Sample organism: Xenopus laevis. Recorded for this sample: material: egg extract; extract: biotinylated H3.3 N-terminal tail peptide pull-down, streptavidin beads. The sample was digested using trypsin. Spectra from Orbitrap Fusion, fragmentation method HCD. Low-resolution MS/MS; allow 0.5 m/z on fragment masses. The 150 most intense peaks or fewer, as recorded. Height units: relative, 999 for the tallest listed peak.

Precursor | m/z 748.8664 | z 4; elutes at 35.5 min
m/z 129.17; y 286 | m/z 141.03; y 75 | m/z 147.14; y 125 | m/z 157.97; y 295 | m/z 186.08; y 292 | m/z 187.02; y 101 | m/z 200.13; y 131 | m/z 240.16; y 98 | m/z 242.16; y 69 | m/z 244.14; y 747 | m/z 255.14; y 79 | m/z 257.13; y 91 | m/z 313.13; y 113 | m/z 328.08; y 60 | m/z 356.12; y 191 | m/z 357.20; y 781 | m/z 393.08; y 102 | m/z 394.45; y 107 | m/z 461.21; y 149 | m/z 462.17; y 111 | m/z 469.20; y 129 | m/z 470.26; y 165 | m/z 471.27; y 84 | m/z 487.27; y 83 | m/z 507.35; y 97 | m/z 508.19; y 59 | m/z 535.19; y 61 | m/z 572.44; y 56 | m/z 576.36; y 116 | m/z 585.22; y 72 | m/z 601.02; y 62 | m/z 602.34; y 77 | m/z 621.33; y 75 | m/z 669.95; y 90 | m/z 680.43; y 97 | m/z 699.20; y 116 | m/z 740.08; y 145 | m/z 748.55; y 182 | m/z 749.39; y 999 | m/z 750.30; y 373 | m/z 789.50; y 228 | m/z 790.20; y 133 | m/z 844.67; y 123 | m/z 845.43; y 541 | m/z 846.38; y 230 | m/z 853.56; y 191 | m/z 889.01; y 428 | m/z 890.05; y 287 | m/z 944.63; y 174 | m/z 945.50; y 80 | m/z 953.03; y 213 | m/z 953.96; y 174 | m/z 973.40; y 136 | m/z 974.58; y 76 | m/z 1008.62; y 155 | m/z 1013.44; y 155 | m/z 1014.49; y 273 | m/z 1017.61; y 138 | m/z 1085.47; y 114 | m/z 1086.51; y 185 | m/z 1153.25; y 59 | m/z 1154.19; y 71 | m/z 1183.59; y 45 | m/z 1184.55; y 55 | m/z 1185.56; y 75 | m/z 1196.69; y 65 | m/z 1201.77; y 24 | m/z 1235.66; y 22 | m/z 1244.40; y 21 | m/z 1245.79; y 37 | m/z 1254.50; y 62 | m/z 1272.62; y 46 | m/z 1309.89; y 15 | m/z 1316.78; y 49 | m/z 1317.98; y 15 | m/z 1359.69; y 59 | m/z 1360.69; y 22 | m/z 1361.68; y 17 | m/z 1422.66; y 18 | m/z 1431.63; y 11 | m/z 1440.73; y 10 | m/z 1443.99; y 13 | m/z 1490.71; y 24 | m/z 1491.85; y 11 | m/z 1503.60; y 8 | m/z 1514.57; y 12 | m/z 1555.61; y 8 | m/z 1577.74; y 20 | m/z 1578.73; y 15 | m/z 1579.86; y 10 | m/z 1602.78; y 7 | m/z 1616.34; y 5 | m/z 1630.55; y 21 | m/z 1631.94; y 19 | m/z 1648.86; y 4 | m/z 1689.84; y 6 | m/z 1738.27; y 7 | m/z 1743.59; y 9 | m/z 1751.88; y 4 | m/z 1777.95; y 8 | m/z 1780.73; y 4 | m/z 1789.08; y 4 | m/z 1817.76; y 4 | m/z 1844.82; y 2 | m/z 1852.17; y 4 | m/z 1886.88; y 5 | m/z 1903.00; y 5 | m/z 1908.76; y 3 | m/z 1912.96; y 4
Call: NASTINSGSQQQAQSMSSVIKPGDDWKK
Confidence: near certain
PTMs: none; Formula: C124H202N38O46S; Calculated monoisotopic mass: 2991.4356 Da; Mass error: +0.3 ppm; Intensity explained: 50%; Bond coverage: 18 of 27; Source protein: RNA helicase (ddx6.S, A0A310UBP8); Location: 46-73; Precursor neutral mass: 2991.436 Da; Stretches of unproven order: N1-A2, S3-I5, G8-Q11, P22-D24, W26-K27
Explained peaks: 147.14 y(1); 461.21 y(3); 576.36 y(4); 845.43 y(7); 973.40 y(8); 1086.51 y(9); 1185.56 y(10); 1272.62 y(11); 680.43 y(12)²⁺; 1490.71 y(13); 1577.74 y(14); 789.50 y(14)²⁺; 853.56 y(15)²⁺; 889.01 y(16)²⁺; 953.03 y(17)²⁺; 1153.25 y(21)²⁺; 1196.69 y(22)²⁺; 186.08 b(2); 487.27 b(5); 244.14 b(5)²⁺; 129.17 y(1)-H2O; 257.13 y(2)-H2O; 255.14 b(3)-H2O; 356.12 b(4)-H2O; 357.20 b(4)-NH3; 469.20 b(5)-H2O; 470.26 b(5)-NH3; 157.97 a(2); 846.38 y(7) M+1; 974.58 y(8) M+1; 1491.85 y(13) M+1; 1578.73 y(14) M+1